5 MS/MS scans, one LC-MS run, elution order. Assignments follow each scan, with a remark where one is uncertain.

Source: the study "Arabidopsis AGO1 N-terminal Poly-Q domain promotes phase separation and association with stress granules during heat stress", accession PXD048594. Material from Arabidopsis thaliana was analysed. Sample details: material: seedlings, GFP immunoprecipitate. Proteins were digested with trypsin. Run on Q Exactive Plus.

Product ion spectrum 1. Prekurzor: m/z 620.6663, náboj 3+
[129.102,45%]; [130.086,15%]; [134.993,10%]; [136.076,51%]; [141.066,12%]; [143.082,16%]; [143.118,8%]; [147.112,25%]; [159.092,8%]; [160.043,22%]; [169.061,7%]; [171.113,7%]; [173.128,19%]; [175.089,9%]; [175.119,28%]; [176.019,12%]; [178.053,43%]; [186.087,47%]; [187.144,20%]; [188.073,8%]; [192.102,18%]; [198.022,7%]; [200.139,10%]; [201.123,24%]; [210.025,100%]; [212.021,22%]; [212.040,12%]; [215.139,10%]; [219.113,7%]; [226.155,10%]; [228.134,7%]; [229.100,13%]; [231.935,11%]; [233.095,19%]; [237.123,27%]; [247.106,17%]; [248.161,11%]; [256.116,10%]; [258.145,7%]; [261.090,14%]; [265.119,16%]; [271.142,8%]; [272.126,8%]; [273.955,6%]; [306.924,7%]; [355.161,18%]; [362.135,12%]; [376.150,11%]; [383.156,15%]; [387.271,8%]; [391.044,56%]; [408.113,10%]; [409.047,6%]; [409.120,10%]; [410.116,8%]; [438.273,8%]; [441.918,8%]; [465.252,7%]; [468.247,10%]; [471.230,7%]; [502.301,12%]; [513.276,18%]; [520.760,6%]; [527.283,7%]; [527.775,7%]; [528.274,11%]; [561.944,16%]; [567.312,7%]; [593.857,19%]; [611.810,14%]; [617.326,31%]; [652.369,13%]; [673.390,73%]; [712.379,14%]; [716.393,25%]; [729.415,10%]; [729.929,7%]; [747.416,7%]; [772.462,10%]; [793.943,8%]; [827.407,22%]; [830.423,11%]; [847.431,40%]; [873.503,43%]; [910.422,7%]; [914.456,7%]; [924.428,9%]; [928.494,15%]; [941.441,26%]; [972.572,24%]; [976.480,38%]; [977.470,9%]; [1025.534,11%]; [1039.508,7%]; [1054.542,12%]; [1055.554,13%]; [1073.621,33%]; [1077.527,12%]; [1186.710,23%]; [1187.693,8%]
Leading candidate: AAMEN(+0.98)GVLTVTVPKAETK
Confidence: 90%
Next best: -
PTMs: deamidation on N5
Precursor error: +3.3 ppm
Peak assignments:
m/z 147.112: y1
m/z 248.161: y2
m/z 673.390: y6
m/z 772.462: y7
m/z 873.503: y8
m/z 972.572: y9
m/z 1073.621: y10
m/z 1186.710: y11
m/z 593.857: y11++
m/z 729.415: y14++
m/z 793.943: y15++
m/z 143.082: b2
m/z 129.102: y1-H2O
m/z 130.086: y1-NH3

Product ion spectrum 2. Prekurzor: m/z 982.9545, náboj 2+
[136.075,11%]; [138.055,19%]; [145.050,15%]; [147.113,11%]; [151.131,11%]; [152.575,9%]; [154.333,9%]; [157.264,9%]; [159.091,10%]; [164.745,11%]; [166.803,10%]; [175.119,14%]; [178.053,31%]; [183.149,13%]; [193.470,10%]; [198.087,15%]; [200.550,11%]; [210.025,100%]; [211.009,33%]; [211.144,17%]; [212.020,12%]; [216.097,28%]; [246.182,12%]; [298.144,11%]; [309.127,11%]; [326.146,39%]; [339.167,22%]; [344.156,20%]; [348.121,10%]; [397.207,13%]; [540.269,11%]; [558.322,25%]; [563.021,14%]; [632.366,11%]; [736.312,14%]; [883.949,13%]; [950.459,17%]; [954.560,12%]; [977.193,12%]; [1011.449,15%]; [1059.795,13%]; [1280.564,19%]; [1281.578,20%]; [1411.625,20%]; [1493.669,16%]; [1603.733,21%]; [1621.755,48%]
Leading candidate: NTQPIMNTN(+0.98)GSYFVYSK
Confidence: 75%
Next best: NTQPIMN(+0.98)TNGSYFVYSK, 15%
The doubt is over which residue is modified.
Peak assignments for the first candidate:
m/z 147.113: y1
m/z 397.207: y3
m/z 950.459: y8
m/z 1411.625: y12
m/z 1621.755: y14
m/z 216.097: b2
m/z 344.156: b3
m/z 1603.733: y14-H2O
m/z 198.087: b2-H2O
m/z 326.146: b3-H2O
m/z 136.075: Y immonium

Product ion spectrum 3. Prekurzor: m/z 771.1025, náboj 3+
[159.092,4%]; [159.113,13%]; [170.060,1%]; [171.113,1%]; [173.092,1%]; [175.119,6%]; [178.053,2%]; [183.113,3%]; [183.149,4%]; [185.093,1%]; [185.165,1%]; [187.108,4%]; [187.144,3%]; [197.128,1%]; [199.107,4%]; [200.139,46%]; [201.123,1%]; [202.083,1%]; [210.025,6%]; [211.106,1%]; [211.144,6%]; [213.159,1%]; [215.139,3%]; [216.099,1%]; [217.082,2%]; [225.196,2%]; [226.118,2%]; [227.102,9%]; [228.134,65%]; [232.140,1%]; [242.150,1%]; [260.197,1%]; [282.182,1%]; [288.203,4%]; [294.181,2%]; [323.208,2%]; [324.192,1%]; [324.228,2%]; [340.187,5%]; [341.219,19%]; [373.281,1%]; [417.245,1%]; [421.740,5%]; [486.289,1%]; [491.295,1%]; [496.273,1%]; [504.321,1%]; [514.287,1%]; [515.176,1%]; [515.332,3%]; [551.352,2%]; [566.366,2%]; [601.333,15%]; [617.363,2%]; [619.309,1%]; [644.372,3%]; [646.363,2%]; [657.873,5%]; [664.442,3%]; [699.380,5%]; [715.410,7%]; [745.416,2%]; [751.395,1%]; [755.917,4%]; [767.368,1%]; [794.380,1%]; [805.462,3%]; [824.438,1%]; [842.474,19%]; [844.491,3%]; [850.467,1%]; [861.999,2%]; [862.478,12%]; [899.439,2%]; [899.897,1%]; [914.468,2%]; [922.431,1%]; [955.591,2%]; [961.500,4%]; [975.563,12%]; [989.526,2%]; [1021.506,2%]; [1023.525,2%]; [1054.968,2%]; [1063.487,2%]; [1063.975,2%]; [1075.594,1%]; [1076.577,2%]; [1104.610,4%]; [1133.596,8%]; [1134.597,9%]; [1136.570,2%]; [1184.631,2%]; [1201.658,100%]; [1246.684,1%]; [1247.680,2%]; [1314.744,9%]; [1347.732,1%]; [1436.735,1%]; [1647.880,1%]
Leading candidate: no confident match

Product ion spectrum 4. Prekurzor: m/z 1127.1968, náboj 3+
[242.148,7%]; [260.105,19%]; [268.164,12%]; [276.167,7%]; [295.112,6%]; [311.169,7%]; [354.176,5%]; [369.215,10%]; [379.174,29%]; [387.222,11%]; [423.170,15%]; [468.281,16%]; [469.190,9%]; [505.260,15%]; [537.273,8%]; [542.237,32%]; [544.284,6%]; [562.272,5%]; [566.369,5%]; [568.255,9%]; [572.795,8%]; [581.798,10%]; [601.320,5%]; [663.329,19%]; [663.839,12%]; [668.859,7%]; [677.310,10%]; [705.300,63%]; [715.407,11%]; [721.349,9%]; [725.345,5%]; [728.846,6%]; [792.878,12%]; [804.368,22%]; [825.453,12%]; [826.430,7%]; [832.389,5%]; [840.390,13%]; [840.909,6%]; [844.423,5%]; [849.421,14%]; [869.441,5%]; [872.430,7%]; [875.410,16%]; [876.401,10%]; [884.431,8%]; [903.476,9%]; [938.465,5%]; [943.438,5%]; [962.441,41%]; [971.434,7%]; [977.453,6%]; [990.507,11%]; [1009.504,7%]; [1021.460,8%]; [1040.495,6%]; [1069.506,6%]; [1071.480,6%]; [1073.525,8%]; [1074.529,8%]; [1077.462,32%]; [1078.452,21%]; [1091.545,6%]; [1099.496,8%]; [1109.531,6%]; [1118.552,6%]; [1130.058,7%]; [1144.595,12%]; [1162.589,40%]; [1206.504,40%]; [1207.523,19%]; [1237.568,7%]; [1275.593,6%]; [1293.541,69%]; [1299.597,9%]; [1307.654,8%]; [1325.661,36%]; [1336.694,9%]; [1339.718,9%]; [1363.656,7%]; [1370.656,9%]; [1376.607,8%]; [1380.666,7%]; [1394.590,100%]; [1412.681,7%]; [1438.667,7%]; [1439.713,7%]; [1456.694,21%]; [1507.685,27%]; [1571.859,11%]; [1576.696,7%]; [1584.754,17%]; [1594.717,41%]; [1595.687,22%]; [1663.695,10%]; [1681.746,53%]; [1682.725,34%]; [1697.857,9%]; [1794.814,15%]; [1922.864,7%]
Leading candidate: ATLTVDKSSSTAYM(+15.99)QLSSLTSEDSAVYYC(+57.02)AI via the M+1 peak
Confidence: 60%
Next best: -
Peak assignments:
m/z 387.222: b4
m/z 601.320: b6
m/z 903.476: b9
m/z 990.507: b10
m/z 1091.545: b11
m/z 1162.589: b12
m/z 581.798: b12++
m/z 1325.661: b13
m/z 663.329: b13++
m/z 1594.717: y29-H2O++
m/z 268.164: b3-H2O
m/z 369.215: b4-H2O
m/z 468.281: b5-H2O
m/z 1074.529: b11-NH3
m/z 537.273: b11-H2O++
m/z 572.795: b12-H2O++
m/z 1307.654: b13-H2O

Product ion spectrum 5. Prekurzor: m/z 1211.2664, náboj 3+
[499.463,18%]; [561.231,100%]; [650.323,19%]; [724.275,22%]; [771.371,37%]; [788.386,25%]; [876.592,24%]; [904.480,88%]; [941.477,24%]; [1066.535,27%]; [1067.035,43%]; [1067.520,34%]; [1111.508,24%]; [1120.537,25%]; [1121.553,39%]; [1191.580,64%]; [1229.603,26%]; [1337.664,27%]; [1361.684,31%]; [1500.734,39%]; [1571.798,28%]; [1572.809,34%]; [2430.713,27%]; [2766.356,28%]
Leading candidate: VAGDGPLGEAEDLLYPGGSFDPLGLATDPEAFAELK
Confidence: 55%
Next best: -
Peak assignments:
m/z 904.480: y8
m/z 1120.537: y10
m/z 1191.580: y11
m/z 1361.684: y13
m/z 1066.535: y21++
m/z 1111.508: b12
m/z 1337.664: b14
m/z 1500.734: b15
m/z 561.231: internal PGGSFD
m/z 1067.035: y21++ isotope